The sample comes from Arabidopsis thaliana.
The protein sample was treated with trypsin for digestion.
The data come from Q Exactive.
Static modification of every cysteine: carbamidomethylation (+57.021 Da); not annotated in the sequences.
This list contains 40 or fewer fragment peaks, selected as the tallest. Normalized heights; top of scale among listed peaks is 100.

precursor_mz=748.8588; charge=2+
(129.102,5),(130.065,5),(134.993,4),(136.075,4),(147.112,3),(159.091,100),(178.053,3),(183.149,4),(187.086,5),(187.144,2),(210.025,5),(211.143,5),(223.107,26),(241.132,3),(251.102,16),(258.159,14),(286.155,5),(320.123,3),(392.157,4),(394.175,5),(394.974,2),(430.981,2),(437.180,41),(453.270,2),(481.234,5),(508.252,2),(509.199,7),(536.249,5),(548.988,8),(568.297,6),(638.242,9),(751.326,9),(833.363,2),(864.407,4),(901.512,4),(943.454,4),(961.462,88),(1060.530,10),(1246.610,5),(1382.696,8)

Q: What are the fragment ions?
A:
129.102,y1-18
136.075,Imm-Y
147.112,y1
159.091,Imm-W
183.149,internal PL-28
211.143,internal PL
223.107,a2
251.102,b2
258.159,internal WV-28
286.155,internal WV
394.175,y3
437.180,b3
453.270,internal PLIE
481.234,y8(2+)
508.252,a4
509.199,y4
536.249,b4
568.297,internal PLIED
638.242,y5
751.326,y6
864.407,y7
943.454,y8-18
961.462,y8
1060.530,y9
1246.610,y10

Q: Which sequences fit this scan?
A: SYWVPLIEDSCK
Confidence in the match: 99%
Also possible: n/a

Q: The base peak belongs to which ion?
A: m/z 159.091: Imm-W, the immonium ion of tryptophan.